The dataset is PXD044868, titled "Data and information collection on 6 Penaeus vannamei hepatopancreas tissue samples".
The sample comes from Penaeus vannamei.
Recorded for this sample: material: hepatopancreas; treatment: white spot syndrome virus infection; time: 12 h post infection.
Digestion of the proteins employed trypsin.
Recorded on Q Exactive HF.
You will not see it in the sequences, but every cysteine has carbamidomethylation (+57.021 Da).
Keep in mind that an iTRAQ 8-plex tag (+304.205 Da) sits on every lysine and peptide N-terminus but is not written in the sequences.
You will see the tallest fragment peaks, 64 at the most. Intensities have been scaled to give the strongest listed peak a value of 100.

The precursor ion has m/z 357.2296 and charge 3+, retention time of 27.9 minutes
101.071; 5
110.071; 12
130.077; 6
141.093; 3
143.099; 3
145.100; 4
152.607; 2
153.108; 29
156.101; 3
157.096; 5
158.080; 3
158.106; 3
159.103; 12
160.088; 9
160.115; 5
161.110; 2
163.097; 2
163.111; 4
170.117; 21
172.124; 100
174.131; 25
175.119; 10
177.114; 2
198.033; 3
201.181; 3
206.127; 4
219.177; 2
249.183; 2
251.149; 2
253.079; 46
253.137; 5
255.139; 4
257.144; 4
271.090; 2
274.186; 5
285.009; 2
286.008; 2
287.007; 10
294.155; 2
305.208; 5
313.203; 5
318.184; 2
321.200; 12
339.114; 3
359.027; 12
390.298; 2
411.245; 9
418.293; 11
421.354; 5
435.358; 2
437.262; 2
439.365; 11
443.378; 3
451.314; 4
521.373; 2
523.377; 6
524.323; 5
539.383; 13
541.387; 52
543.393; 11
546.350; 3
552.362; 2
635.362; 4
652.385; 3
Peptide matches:
  IGAIVHR (prob. 0.75)
Assignments:
101.071; 5 "unknown"
110.071; 12 "imm H"
130.077; 6 "unknown"
141.093; 3 "unknown"
143.099; 3 "unknown"
145.100; 4 "unknown"
152.607; 2 "unknown"
153.108; 29 "unknown"
156.101; 3 "unknown"
157.096; 5 "unknown"
158.080; 3 "unknown"
158.106; 3 "unknown"
159.103; 12 "unknown"
160.088; 9 "unknown"
160.115; 5 "unknown"
161.110; 2 "unknown"
163.097; 2 "unknown"
163.111; 4 "unknown"
170.117; 21 "unknown"
172.124; 100 "unknown"
174.131; 25 "unknown"
175.119; 10 "y1+"
177.114; 2 "unknown"
198.033; 3 "unknown"
201.181; 3 "unknown"
206.127; 4 "y3++"
219.177; 2 "unknown"
249.183; 2 "unknown"
251.149; 2 "unknown"
253.079; 46 "unknown"
253.137; 5 "unknown"
255.139; 4 "unknown"
257.144; 4 "unknown"
271.090; 2 "unknown"
274.186; 5 "unknown"
285.009; 2 "unknown"
286.008; 2 "unknown"
287.007; 10 "unknown"
294.155; 2 "unknown"
305.208; 5 "unknown"
313.203; 5 "unknown"
318.184; 2 "y6-NH3++"
321.200; 12 "unknown"
339.114; 3 "unknown"
359.027; 12 "unknown"
390.298; 2 "a1+"
411.245; 9 "y3+"
418.293; 11 "b1+"
421.354; 5 "unknown"
435.358; 2 "unknown"
437.262; 2 "unknown"
439.365; 11 "unknown"
443.378; 3 "unknown"
451.314; 4 "unknown"
521.373; 2 "unknown"
523.377; 6 "unknown"
524.323; 5 "y4+"
539.383; 13 "unknown"
541.387; 52 "unknown"
543.393; 11 "unknown"
546.350; 3 "b3+"
552.362; 2 "unknown"
635.362; 4 "y6-NH3+"
652.385; 3 "y6+"